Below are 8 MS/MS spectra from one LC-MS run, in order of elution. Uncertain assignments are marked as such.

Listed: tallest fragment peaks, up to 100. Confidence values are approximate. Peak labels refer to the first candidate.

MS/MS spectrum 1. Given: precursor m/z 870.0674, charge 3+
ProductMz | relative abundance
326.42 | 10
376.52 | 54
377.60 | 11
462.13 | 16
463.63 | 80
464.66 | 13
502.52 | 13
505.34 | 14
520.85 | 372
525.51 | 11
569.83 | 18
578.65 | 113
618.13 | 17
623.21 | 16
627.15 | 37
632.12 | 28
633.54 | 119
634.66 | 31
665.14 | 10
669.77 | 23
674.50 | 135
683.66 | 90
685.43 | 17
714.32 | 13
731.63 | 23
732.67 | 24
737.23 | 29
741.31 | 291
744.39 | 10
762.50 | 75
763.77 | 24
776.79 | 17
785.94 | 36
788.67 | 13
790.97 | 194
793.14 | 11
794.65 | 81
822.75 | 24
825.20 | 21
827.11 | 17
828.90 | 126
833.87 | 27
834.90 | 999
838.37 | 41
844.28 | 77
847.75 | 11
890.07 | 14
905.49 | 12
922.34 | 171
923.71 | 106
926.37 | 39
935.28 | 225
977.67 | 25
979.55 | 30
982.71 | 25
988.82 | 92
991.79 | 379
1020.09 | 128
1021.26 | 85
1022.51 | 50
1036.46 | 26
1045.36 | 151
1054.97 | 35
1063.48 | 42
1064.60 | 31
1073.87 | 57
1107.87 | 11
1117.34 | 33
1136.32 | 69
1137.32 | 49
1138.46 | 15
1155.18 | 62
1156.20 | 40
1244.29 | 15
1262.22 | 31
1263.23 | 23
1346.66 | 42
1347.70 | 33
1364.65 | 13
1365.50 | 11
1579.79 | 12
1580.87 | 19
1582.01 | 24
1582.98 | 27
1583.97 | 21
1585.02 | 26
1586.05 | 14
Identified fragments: none
Best candidate: unassigned

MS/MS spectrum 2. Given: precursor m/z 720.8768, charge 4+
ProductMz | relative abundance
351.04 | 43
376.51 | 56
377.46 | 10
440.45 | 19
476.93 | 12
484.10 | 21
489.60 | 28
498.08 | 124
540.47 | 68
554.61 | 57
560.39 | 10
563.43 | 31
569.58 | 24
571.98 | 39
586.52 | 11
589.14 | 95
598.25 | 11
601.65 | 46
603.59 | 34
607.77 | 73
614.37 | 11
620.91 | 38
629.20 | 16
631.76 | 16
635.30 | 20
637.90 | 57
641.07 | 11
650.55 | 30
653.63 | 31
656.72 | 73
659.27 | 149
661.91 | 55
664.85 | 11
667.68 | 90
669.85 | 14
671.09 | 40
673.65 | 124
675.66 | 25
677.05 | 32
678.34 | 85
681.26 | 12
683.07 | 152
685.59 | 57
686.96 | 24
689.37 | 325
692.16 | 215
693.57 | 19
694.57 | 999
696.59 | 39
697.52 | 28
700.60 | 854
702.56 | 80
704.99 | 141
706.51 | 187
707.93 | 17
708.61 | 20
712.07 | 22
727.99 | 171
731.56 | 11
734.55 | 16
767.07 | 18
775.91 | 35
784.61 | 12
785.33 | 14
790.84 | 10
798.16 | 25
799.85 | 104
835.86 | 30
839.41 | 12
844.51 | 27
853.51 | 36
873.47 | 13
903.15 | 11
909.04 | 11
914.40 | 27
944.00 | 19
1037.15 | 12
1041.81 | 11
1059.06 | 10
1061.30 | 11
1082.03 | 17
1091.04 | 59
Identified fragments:
mz,ion
376.51,y1
377.46,y1 iso1
489.60,y2
498.08,b4++
603.59,y3
700.60,y4
727.99,b14+++
799.85,y5
Best candidate: (tmt)-K(tmt)YEDIC(cam)P(ox)STHNM(ox)DVPNIK(tmt) [0.70]

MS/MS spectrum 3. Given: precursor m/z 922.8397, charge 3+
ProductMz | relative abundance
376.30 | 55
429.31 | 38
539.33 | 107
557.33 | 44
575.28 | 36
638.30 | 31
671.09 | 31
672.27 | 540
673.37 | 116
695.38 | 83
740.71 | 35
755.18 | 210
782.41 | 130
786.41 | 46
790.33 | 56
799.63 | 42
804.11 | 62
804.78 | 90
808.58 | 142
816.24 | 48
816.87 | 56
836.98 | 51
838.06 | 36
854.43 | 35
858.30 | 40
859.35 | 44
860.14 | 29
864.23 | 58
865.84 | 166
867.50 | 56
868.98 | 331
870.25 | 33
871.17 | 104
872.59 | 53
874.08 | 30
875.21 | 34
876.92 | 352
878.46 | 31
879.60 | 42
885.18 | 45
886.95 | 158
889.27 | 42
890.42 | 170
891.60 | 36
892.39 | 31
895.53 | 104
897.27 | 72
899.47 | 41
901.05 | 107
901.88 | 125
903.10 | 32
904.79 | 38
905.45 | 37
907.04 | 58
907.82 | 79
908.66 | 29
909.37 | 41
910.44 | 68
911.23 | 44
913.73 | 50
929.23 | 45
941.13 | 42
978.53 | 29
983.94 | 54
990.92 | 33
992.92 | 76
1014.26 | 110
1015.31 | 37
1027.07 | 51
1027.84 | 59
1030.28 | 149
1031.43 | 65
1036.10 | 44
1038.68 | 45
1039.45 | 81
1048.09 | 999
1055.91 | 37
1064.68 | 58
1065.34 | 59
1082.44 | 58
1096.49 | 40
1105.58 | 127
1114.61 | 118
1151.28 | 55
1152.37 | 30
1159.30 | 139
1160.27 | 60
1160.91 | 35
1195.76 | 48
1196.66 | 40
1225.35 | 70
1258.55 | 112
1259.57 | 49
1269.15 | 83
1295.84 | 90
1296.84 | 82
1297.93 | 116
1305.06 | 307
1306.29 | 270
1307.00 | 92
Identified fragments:
mz,ion
376.30,y1
539.33,y2 or y10+++
557.33,b3
638.30,y3
672.27,b4
673.37,b4 iso1
695.38,y4
755.18,b9++
782.41,y5
786.41,b5
804.78,b10++
808.58,y10++
868.98,b11++
876.92,y11++
1014.26,b7
1015.31,b7 iso1
1030.28,y7
1031.43,y7 iso1
1048.09,y14++
1105.58,y15++ or b16-H2O++
1114.61,b16++
1159.30,y8
1160.27,y8 iso1
1258.55,y9
1259.57,y9 iso1
Best candidate: (tmt)-AQQN(deam)NVEHK(tmt)VETFSGVYK(tmt) [0.95]
Theoretical neutral mass: 2765.4957 Da
Error: +0.6 ppm
Species: Homo sapiens
Residues whose order the peaks leave open: A1-Q3, V6-E7, T12-F13

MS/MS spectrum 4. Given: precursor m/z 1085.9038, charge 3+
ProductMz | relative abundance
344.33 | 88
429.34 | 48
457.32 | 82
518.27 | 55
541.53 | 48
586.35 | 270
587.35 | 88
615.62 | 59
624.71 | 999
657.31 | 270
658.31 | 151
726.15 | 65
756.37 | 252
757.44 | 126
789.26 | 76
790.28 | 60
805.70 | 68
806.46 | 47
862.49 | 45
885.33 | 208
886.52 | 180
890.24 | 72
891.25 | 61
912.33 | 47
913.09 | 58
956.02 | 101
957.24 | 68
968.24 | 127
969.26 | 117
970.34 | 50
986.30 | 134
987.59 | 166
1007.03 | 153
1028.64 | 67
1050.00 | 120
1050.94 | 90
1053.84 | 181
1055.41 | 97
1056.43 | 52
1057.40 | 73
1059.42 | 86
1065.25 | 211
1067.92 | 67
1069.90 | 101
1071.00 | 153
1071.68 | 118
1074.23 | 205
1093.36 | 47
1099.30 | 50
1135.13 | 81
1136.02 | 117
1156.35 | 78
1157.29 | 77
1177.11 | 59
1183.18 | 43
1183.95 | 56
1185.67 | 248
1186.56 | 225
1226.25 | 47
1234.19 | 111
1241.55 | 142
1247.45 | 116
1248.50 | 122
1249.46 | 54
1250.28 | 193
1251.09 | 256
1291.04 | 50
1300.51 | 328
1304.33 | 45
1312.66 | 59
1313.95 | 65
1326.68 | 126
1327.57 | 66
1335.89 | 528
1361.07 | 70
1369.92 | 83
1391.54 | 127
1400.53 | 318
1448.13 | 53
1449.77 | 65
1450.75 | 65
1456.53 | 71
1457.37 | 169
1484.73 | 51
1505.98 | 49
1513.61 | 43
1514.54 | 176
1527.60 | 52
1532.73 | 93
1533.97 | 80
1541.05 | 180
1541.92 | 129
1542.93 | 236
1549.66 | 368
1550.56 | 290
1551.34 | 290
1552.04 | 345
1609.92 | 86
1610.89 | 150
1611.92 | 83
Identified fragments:
mz,ion
344.33,b1
429.34,a2
457.32,b2
518.27,y4
586.35,b3
587.35,b3 iso1
624.71,y9++
657.31,b4
658.31,b4 iso1
756.37,b5
757.44,b5 iso1
789.26,y7
885.33,b6
912.33,y14++
956.02,y15++
986.30,b7
1050.00,y17++
1135.13,y19++
1183.18,b18++
1185.67,y20++
1247.45,y9
1250.28,y21++
1312.66,b21++
1449.77,y11
1450.75,y11 iso1
1456.53,y25++
1532.73,b13
1541.05,b25++
1609.92,y12
Best candidate: (tmt)-NLEAVETLGSTSTIC(cam)SDK(tmt)TGTLTQNR isolated at M+1 [0.85]
Theoretical neutral mass: 3253.6866 Da
Residues whose order the peaks leave open: L8-G9, S10-T11, S16-D17, G20-T21, T23-N25

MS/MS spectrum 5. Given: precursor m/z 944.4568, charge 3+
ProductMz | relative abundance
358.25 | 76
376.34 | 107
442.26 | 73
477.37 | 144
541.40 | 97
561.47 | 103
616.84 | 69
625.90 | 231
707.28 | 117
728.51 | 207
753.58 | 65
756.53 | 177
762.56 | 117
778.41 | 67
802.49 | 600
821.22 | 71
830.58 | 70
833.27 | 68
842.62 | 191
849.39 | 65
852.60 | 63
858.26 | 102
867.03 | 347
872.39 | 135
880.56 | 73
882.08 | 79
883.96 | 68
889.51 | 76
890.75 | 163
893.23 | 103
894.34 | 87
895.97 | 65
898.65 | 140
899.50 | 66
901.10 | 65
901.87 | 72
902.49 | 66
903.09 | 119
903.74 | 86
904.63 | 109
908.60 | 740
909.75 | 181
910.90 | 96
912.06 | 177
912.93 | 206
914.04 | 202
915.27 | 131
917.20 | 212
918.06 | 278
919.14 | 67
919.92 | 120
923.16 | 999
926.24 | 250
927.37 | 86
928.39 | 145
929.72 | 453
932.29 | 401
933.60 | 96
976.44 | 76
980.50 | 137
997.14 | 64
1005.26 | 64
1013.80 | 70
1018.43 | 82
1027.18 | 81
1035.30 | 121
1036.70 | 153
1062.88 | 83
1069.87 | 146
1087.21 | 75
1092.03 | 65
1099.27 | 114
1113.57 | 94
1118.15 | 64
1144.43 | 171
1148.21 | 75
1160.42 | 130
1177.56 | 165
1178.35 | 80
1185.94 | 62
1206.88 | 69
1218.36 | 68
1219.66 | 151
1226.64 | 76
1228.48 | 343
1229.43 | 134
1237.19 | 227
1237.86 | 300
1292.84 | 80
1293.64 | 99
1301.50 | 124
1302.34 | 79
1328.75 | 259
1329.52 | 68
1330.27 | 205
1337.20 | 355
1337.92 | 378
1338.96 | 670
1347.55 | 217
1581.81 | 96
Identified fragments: none
Best candidate: none found

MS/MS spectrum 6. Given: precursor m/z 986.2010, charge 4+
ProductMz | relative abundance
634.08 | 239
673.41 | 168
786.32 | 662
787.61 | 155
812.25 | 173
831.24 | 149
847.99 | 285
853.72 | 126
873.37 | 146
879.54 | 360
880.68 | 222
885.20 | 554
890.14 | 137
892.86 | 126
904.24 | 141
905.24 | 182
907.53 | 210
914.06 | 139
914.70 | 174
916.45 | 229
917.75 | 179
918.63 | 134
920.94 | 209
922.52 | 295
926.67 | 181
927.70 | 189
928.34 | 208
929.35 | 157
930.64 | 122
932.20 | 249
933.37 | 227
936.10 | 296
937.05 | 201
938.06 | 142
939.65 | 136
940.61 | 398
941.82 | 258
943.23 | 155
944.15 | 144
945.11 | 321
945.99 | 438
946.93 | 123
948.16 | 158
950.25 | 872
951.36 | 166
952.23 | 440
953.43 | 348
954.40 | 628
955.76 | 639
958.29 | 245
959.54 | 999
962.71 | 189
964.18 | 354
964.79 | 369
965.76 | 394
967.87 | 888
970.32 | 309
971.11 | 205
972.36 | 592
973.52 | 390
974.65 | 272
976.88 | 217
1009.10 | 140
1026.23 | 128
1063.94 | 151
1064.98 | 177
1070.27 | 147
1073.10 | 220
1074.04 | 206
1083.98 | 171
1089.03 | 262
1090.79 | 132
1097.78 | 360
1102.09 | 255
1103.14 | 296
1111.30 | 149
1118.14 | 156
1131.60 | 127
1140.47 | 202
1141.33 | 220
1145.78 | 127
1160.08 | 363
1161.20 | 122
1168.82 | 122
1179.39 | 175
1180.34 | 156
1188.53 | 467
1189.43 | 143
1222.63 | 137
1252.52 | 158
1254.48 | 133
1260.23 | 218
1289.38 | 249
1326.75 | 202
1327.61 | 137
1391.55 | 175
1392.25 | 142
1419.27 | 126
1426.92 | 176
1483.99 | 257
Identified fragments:
mz,ion
634.08,y5
673.41,b4
786.32,b5
945.11,y14++
1160.08,y18++
1188.53,y19++
1252.52,y20++
1419.27,y23++
1483.99,b22++
Best candidate: (tmt)-DNLTLW(diox)TSDMQGDGEEQNK(tmt)EALQDVEDENQ [0.55] or (tmt)-DNLTLWTSDM(diox)QGDGEEQNK(tmt)EALQDVEDENQ [0.30]
Too few site-determining ions to place the modification firmly.
Species: Homo sapiens

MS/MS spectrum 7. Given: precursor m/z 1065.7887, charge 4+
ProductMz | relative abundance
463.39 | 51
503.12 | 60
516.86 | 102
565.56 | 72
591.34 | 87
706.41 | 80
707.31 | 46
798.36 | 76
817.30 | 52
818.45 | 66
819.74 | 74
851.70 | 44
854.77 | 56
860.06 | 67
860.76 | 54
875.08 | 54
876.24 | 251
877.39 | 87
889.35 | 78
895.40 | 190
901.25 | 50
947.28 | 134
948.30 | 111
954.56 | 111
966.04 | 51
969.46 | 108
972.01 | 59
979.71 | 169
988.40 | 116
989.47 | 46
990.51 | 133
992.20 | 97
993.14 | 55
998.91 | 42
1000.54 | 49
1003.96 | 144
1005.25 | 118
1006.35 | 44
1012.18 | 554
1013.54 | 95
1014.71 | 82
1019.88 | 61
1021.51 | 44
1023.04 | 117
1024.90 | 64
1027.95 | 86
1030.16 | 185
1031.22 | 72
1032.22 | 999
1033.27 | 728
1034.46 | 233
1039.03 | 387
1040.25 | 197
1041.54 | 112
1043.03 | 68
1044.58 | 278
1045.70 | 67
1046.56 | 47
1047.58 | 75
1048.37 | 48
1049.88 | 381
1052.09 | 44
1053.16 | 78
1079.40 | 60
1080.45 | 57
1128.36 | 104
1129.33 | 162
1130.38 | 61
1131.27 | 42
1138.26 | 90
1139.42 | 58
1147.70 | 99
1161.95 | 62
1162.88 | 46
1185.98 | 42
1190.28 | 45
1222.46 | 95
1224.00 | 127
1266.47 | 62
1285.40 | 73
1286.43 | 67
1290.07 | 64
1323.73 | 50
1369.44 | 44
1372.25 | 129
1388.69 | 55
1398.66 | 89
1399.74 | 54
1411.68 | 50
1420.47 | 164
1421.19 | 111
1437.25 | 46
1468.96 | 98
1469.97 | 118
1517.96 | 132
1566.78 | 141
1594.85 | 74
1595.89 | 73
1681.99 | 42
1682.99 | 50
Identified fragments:
mz,ion
516.86,b7++
591.34,y3
706.41,y4
707.31,y4 iso1
876.24,y6
877.39,y6 iso1
895.40,b6
947.28,y24+++
954.56,b25+++
969.46,b16++
992.20,b26+++
1012.18,y26+++
1032.22,b7
1033.27,b7 iso1
1079.40,b18++
1128.36,b19++ or b29+++
1129.33,b8
1130.38,b8 iso1
1138.26,y8
1139.42,y8 iso1
1147.70,b30+++
1285.40,y9
1286.43,y9 iso1
1398.66,y10
1399.74,y10 iso1
1420.47,b11
1468.96,y25++
1594.85,y12
1595.89,y12 iso1
Best candidate: (tmt)-YGPQYGHPPPPPPPPEYGPHADSPVLM(ox)VYGLDQSK(tmt) isolated at M+1 [0.40] or (tmt)-YGPQYGHPPPPPPPPEYGPHADSPVLM(ox)VYGLDQ(deam)SK(tmt) [0.20]
The extra dalton could be deamidation or an isotope peak.

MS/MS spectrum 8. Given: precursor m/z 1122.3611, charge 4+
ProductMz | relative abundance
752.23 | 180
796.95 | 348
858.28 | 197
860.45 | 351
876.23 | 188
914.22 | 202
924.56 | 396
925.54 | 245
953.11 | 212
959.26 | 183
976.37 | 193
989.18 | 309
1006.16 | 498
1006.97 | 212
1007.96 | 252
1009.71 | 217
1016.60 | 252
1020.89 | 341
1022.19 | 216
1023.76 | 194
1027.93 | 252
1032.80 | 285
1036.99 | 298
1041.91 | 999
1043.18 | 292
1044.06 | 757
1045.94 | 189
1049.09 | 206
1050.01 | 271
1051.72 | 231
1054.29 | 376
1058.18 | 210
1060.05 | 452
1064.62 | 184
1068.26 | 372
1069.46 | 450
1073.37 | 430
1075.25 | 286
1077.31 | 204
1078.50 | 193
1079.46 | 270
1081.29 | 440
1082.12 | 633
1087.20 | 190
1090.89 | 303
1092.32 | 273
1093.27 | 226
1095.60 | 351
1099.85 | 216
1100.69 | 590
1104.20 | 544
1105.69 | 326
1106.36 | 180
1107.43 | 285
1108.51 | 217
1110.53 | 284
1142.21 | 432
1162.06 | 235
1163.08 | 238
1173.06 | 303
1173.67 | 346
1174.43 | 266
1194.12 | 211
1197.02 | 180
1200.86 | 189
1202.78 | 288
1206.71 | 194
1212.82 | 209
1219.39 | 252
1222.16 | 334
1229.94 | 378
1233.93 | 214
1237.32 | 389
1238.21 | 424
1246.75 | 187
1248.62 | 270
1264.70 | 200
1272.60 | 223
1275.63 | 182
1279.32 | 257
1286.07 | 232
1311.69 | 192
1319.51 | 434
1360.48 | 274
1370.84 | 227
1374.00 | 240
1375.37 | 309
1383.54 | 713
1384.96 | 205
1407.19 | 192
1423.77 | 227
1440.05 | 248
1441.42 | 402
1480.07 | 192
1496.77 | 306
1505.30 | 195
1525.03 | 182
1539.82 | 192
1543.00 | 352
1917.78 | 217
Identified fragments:
mz,ion
860.45,b13++
1006.16,b15++
1069.46,y25+++
1105.69,b17++
1162.06,b18++
1173.67,y28+++
1319.51,y20++ or b21++
1383.54,y21++
1440.05,y22++
1539.82,y24++
1543.00,b25++
Best candidate: (tmt)-VHEEEIAELQAQIQYAQISVEMDVTK(tmt)PDLSAALK(tmt) isolated at M+2 [0.55]

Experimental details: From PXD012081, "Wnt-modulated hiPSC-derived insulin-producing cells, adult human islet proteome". The sample is from Homo sapiens. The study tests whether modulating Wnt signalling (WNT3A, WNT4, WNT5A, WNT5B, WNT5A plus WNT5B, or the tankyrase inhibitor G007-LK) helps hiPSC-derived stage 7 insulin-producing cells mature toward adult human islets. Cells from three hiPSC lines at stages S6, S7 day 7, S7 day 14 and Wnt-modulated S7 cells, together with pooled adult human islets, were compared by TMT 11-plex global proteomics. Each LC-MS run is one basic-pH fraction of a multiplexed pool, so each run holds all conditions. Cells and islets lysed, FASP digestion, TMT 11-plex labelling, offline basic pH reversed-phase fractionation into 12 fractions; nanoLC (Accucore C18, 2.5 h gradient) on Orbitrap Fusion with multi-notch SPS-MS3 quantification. Sample conditions: run type: fraction series; material: hiPSC-derived pancreatic endocrine cells and adult pancreatic islets (mixed in TMT pool); extract: basic pH reversed-phase peptide fraction. Cleavage enzyme: trypsin. The peptide ions were fragmented by CID; the mass spectrometer was Orbitrap Fusion. Fragments were measured at unit resolution, so match them within 0.5 m/z.